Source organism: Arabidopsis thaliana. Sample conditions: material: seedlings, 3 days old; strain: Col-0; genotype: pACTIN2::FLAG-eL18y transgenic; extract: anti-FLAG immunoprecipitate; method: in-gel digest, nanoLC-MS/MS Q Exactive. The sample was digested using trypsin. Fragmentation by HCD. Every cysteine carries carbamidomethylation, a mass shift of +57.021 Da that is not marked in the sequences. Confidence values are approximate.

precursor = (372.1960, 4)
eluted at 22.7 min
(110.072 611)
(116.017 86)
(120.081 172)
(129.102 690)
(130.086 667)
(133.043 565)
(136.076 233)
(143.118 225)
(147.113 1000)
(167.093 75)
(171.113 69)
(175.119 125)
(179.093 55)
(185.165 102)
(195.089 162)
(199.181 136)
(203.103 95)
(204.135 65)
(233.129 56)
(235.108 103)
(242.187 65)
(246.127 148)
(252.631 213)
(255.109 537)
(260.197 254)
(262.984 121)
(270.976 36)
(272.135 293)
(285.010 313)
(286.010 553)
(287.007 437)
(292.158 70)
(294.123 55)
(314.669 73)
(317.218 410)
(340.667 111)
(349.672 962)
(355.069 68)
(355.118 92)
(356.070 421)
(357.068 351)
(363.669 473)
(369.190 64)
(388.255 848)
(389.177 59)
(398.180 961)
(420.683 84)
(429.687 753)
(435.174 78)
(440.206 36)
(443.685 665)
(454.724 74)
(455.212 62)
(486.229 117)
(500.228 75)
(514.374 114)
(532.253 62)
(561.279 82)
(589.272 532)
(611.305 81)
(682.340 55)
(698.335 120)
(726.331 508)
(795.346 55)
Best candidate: DRPYGHCLVAGLK
Estimated probability: 0.99
Error: -0.6 ppm; Share of listed intensity explained: 56%; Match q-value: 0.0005; Precursor neutral mass: 1484.755 Da
Peaks accounted for: 110.07 is immonium H, 129.10 is y1-H2O+, 130.09 is y1-NH3+, 133.04 is immonium C(cam), 136.08 is immonium Y, 143.12 is int VA-CO, 147.11 is y1+, 167.09 is int GH-CO, 171.11 is int VA, 195.09 is int GH, 242.19 is y2-H2O+, 255.11 is b2-NH3+, 260.20 is y2+, 272.14 is b2+, 317.22 is y3+, 355.12 is int GHC, 363.67 is b6++, 369.19 is b3+, 388.26 is y4+, 435.17 is b7-NH3++, 443.69 is b7++, 500.23 is b8++, 532.25 is b4+, 561.28 is a5+, 589.27 is b5+, 698.34 is a6+, 726.33 is b6+